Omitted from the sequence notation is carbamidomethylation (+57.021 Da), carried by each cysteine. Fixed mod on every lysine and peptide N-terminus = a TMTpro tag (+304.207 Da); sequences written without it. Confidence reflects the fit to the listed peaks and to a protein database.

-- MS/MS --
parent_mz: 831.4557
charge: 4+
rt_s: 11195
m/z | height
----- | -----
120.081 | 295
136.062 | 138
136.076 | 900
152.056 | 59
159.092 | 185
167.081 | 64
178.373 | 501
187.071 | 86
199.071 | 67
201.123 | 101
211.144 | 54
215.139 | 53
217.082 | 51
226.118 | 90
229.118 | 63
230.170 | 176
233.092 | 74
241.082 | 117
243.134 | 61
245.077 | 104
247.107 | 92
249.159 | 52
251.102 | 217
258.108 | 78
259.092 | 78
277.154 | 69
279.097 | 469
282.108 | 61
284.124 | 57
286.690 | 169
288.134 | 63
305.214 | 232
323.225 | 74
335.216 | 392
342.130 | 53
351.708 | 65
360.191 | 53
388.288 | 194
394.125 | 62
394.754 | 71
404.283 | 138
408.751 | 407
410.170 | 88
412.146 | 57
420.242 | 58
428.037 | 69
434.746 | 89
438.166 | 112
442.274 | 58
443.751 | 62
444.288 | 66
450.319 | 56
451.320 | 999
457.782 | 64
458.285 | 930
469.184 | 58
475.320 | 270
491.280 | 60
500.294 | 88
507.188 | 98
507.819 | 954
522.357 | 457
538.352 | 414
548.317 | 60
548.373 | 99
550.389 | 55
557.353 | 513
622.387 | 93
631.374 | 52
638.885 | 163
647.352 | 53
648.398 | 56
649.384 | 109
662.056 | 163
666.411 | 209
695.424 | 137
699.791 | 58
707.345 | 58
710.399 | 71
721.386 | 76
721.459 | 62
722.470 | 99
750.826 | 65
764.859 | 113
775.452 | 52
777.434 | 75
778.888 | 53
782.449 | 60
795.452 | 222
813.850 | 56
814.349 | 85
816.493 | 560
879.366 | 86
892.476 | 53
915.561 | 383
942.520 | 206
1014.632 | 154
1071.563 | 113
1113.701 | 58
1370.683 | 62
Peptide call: VAPPFVVVYLIYTWGNQEFEQSK, probability 99%
Chemical formula: C147[13C]14H238N30[15N]4O41; Calculated mass: 3321.7935 Da; Mass error: +0.1 ppm; Share of listed intensity explained: 35%; Observed mass: 3321.794 Da; Stretches of unproven order: P3-F5, Y9-T13, G15-Q17
Fragment assignments:
451.320 y1
538.352 y2
666.411 y3
795.452 y4
942.520 y5
1071.563 y6
1370.683 y9
778.888 y10++
404.283 b1
475.320 b2
816.493 b5
915.561 b6
1014.632 b7
1113.701 b8
648.398 y3-H2O
649.384 y3-NH3
120.081 Imm-F
136.076 Imm-Y
159.092 Imm-W
305.214 tag ion

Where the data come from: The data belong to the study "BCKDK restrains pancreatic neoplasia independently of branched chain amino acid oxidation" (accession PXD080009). The sample material stems from Mus musculus. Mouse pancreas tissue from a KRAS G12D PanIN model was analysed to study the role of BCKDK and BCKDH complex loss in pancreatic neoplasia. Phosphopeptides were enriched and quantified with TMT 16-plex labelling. Proteolysis was carried out with trypsin. Instrument and fragmentation method: Orbitrap Fusion Lumos, HCD.